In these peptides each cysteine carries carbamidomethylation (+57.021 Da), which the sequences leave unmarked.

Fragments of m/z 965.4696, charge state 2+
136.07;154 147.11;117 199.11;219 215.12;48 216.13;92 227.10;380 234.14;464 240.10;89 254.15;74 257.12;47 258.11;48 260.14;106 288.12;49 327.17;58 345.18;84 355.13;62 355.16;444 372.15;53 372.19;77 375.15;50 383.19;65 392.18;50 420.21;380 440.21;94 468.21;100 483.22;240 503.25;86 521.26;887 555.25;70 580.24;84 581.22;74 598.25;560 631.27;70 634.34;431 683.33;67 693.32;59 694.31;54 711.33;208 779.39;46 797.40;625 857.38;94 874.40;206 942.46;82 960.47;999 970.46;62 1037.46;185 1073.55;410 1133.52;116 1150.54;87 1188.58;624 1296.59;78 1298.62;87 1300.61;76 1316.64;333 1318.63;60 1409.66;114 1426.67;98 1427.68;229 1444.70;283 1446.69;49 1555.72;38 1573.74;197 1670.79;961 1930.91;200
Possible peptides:
1. MKPEQQDIYYITGESK (0.99)
Cleavages seen: 13 of 15
Order taken from the database: M1-K2, G13-E14
Peak labels: 136.07 -> imm(Y), 147.11 -> y1, 199.11 -> internal PE-CO, 216.13 -> y2-H2O, 227.10 -> internal PE, 234.14 -> y2, 240.10 -> internal EQ-H2O, 257.12 -> internal QQ, 258.11 -> internal EQ, 260.14 -> b2, 288.12 -> internal TGE, 345.18 -> y3-H2O, 355.16 -> internal PEQ, 372.15 -> internal QQD, 375.15 -> internal TGES, 392.18 -> internal DIY, 420.21 -> y4, 440.21 -> internal IYY, 483.22 -> internal PEQQ, 503.25 -> y5-H2O, 521.26 -> y5, 555.25 -> internal DIYY, 598.25 -> internal PEQQD, 634.34 -> y6, 711.33 -> internal PEQQDI, 779.39 -> y7-H2O, 797.40 -> y7, 857.38 -> b7, 942.46 -> y8-H2O, 960.47 -> y8, 970.46 -> b8, 1073.55 -> y9, 1133.52 -> b9, 1188.58 -> y10, 1296.59 -> b10, 1298.62 -> y11-H2O, 1316.64 -> y11, 1427.68 -> y12-NH3, 1444.70 -> y12, 1555.72 -> y13-H2O, 1573.74 -> y13, 1670.79 -> y14

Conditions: The sample was sourced from Schistosoma mansoni. Sample details: material: esophageal fragment; time: adult, 45 days after mouse infection. Protease used: trypsin.